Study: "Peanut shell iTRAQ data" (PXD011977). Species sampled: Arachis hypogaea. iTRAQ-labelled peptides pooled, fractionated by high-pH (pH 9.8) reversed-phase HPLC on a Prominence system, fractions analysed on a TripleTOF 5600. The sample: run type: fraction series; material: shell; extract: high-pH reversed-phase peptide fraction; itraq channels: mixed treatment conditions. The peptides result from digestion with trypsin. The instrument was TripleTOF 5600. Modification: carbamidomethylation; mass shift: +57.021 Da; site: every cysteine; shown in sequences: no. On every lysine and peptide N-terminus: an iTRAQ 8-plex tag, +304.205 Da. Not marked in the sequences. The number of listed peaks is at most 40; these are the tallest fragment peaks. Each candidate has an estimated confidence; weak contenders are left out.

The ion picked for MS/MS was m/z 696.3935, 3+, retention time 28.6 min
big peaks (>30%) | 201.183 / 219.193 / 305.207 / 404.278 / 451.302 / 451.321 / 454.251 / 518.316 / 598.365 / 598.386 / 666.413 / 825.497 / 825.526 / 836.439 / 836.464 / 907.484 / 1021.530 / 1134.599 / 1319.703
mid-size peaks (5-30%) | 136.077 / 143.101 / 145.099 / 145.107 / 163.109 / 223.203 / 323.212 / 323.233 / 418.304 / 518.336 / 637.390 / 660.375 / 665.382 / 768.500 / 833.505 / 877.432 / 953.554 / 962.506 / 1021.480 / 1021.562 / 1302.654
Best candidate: VNFGNANLQGAVFK (99%)
Monoisotopic mass: 2086.1785 Da
Share of listed intensity explained: 48%
Bond coverage: 11 of 13
Identified fragments:
404.278 → b1
451.321 → y1
518.316 → b2
598.386 → y2
637.390 → a3
665.382 → b3
768.500 → y4
825.526 → y5
836.464 → b5
907.484 → b6
953.554 → y6
1021.530 → b7
1134.599 → b8
1302.654 → b10-NH3
1319.703 → b10